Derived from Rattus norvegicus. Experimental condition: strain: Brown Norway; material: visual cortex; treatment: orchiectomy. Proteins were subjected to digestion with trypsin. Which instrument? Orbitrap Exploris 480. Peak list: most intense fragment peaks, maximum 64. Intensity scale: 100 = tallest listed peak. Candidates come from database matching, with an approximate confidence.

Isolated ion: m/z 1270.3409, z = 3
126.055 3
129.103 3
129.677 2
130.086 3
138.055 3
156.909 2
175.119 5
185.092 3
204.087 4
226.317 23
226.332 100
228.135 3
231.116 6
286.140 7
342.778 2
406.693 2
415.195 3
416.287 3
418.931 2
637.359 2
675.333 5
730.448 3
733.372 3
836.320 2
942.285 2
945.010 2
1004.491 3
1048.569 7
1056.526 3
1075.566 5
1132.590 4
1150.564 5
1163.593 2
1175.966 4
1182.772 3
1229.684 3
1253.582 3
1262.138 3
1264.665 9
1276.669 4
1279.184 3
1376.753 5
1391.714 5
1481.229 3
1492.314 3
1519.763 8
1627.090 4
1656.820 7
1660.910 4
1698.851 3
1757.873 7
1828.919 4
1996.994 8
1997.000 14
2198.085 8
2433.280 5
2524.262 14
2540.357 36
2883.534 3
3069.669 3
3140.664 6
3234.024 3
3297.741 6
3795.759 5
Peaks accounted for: 416.29 y4; 730.45 y8; 1229.68 y14; 1376.75 y15 +F; 1660.91 y19; 2883.53 y30; 3069.67 y32 +SV; 3140.66 y33 +A; 286.14 b3 +EGV; 2433.28 b25; 129.10 y1-H2O; 130.09 y1-NH3; 1264.67 parent-NH3+++
Putative IDs:
1. EGVVQGVASVAEKTKEQASHLGGAVFSGAGNIAAATGLVK 90%
Chemical formula: C165H274N48O55; Matched intensity: 13%; Bond coverage: 9 of 39; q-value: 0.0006; Protein's organism: Rattus norvegicus; Observed mass: 3808.001 Da; Residues the ladder does not order: E1-V3, V4-V7, S9-V10, A11-L21, G22-V25, S27-I32, A33-T36, G37-K40